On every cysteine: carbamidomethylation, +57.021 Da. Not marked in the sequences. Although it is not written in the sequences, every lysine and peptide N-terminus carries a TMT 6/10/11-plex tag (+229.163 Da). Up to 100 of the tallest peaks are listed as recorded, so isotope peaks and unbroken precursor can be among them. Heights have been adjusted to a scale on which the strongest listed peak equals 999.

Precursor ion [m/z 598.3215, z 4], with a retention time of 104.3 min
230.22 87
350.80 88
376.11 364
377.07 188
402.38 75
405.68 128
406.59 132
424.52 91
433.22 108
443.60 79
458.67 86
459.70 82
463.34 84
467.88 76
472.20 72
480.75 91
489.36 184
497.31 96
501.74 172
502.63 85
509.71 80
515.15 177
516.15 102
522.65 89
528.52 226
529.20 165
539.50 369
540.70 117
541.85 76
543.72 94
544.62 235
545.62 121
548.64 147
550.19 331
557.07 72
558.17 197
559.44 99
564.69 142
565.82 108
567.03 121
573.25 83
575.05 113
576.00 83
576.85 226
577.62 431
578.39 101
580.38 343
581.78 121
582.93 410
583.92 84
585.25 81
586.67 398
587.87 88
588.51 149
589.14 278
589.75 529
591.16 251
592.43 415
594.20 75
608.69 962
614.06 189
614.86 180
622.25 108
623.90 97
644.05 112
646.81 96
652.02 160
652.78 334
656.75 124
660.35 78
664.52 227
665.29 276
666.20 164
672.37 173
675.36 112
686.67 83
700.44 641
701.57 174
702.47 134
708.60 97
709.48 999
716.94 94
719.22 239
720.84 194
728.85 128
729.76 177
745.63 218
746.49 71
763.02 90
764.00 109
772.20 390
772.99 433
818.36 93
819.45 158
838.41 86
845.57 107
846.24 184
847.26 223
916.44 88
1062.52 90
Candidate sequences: {"SLGNVFSQIHCRPDSSK": "99%"}
Mods: only the fixed ones | Molecular formula: C97[13C]8H170N28[15N]2O31S | Monoisotopic mass: 2389.2578 Da | Precursor mass error: -0.4 ppm | Backbone bonds with an ion: 9 of 16 | Protein match: Leucine-rich repeat-containing protein 7 (Lrrc7, Q80TE7) | Residues: 904-920 | Observed mass: 2389.257 Da
Fragment assignments: 376.11: y1; 550.19: y3; 665.29: y4; 608.69: y8^2+; 443.60: y9^3+; 728.85: y10^2+; 772.20: y11^2+; 700.44: b5; 847.26: b6; 467.88: b7^2+; 1062.52: b8; 588.51: b9^2+; 656.75: b10^2+; 573.25: a4; 701.57: b5 isotope

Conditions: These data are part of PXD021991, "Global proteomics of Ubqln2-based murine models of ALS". Organisms in this study: Homo sapiens and Mus musculus. Sample conditions: material: hippocampus; tmt channels: Ubqln2 knockout and wild type littermates mixed; method: TMT10-plex SPS-MS3, Orbitrap Fusion; fraction: 6. Proteins were subjected to digestion with trypsin. Acquired with CID fragmentation. Fragment tolerance: 0.5 m/z.